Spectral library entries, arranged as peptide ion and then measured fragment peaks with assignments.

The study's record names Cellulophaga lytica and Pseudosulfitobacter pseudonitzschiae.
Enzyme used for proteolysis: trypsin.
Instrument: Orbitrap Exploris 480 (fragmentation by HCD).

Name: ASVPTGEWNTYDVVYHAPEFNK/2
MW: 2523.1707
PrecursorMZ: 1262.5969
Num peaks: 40
111.044 14
138.055 33
155.034 10
172.060 15
182.045 7
214.071 38
232.082 22
240.134 9 b3-18
261.156 6 y2
385.172 16 PTGE internal
408.223 7 y3
571.250 6 PTGEW internal
634.320 60 y5
642.301 6
685.297 7 PTGEWN internal
705.358 27 y6
842.416 20 y7
983.556 15
1002.231 6
1005.480 22 y8
1034.065 6
1034.983 6 y17^2+
1064.439 7
1090.605 6
1104.543 13 y9
1125.031 8
1125.518 18 y19-17^2+
1134.026 65 y19^2+
1134.528 100 y19^2+ isotope
1135.012 37
1154.281 9
1183.563 6 y20^2+
1184.058 10 y20^2+ isotope
1198.295 6
1203.618 11 y10
1254.088 10 precursor-17^2+
1318.642 9 y11
1474.831 15
1481.705 9 y12
1696.816 7
Chance of being right: 0.99

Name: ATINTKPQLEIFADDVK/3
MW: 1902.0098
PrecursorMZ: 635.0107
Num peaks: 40
100.076 5
120.081 17 imm. F
129.102 18 y1-18
145.097 13 a2
147.113 8 y1
173.092 9 b2
187.144 7
191.118 9
219.113 7
230.151 7
235.108 87
246.182 8 y2
263.103 62
268.166 6 b3-18
277.119 5
334.140 33
335.193 6
391.160 6
414.236 5
432.246 100
462.200 5
468.243 7 PQLE internal
545.331 9
547.276 8 y5
637.837 7 y11^2+
659.372 21
694.340 16 y6
701.884 8 y12^2+
752.410 6 y13^2+
770.397 5
788.415 42
800.421 5 y14-18^2+
800.920 6 y14-17^2+
807.423 10 y7
809.429 23 y14^2+
837.376 5
865.973 11 y15^2+
935.485 55
1006.522 44
1274.663 34 y11
Chance of being right: 0.98

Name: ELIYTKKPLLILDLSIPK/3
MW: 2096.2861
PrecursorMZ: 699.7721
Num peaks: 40
129.102 37 y1-18
136.076 22 imm. Y
147.113 15 y1
173.129 9 LS-28 internal
197.128 9
199.180 14
201.123 11 LS internal
215.139 70 a2
225.123 11 b2-18
226.155 11 y2-18
230.150 8 TK internal
243.134 67 b2
244.166 100 y2
249.160 9
338.209 11 b3-18
356.220 16 b3
411.222 9
557.369 14 y5
600.279 10
619.393 9
634.401 8
672.412 46
681.467 12
693.762 9 precursor-18^3+
694.102 18 precursor-17^3+
785.477 40 y7
790.510 10
844.524 18
858.550 10
862.528 10 b15-17^2+
871.554 24 y15^2+
898.561 21 y8
899.909 18
928.099 15 y16^2+
957.622 18
998.499 9
999.497 10
1011.643 12 y9
1070.702 9
1221.786 24 y11
Chance of being right: 0.99

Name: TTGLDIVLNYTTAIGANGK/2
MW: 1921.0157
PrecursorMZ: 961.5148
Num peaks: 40
136.076 21 imm. Y
175.121 8
187.144 62
215.139 40
286.177 10 TAI internal
304.130 8
355.198 9 b4-18
373.209 8 b4
387.190 7 TGLD internal
446.236 23 y5
470.223 12 b5-18
488.234 17 b5
559.320 9 y6
583.307 9 b6-18
601.319 11 b6
700.390 8 b7
731.409 8 y8
832.454 16 y9
863.422 7
927.936 14
928.435 25
942.392 13
985.454 16
985.954 31
995.515 13 y10
1042.982 16
1043.467 43
1109.556 24 y11
1116.518 30
1117.001 100
1173.048 19
1173.546 69
1222.644 33 y12
1254.566 7
1255.079 34
1298.593 44
1299.565 13
1321.714 24 y13
1334.112 65
1549.838 7 y15
Chance of being right: 0.99

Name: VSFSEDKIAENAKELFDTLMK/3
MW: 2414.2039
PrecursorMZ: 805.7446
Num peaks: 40
104.053 19 imm. M
120.081 88 imm. F
129.102 79 y1-18
130.086 16 y1-17
147.113 47 y1
159.113 49 a2
187.108 51 b2
207.113 30 SF-28 internal
235.107 18 SF internal
278.154 53 y2
316.167 32 b3-18
492.285 47 y4
562.809 27 y9^2+
607.305 18 y5
655.344 20 y11^2+
694.689 30 y18^3+
743.708 94 y19^3+
754.383 49 y6
767.049 22
772.720 100 y20^3+
774.883 18 b14^2+
799.742 35 precursor-18^3+
811.922 23 y14^2+
867.468 51 y7
875.973 26 y15^2+
906.456 23 b8
933.487 39 y16^2+
962.475 25 b17^2+
977.492 20 b9
996.506 100 y8
1004.492 15 b18-17^2+
1013.487 24
1041.530 86 y18^2+
1042.502 31
1060.537 15 b19-18^2+
1106.538 35 b10
1115.067 53 y19^2+
1115.553 61
1124.607 24 y9
1158.576 46 y20^2+
Chance of being right: 0.99